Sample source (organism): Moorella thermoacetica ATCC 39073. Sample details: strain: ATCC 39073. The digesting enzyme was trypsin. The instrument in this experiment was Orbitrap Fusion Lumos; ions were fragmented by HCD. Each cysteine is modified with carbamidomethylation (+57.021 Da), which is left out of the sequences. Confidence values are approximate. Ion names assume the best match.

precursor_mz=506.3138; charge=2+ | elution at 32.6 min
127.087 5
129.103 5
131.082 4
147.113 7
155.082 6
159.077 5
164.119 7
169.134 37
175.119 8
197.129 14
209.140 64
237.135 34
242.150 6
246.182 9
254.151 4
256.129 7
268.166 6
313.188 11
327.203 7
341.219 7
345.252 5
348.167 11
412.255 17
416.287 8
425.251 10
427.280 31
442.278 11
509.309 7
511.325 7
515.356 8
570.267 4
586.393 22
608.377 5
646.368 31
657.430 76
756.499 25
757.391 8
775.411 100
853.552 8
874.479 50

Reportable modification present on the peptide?
None to report.

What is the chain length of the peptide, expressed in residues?
Number of residues: 11.

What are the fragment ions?
147.113 -> y1 +K | 246.182 -> y2 +V | 345.252 -> y3 +V | 416.287 -> y4 +A | 515.356 -> y5 +V | 586.393 -> y6 +A | 657.430 -> y7 +A | 756.499 -> y8 +V | 853.552 -> y9 +P | 427.280 -> y9++ | 159.077 -> b2 +TG | 256.129 -> b3 +P | 129.103 -> y1-H2O | 131.082 -> a2 | 242.150 -> int. VAA | 254.151 -> int. GPV | 268.166 -> int. PVA | 313.188 -> int. AAVA | 341.219 -> int. VAAV | 509.309 -> int. PVAAVA

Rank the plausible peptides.
TGPVAAVAVVK - very high, 99%
Likely also present: HVEGFPLGR/2 at m/z 506.27, with 175.119 -> y1 | 237.135 -> b2 | 442.278 -> y4 | 570.267 -> b5 | 646.368 -> y6 | 775.411 -> y7 | 874.479 -> y8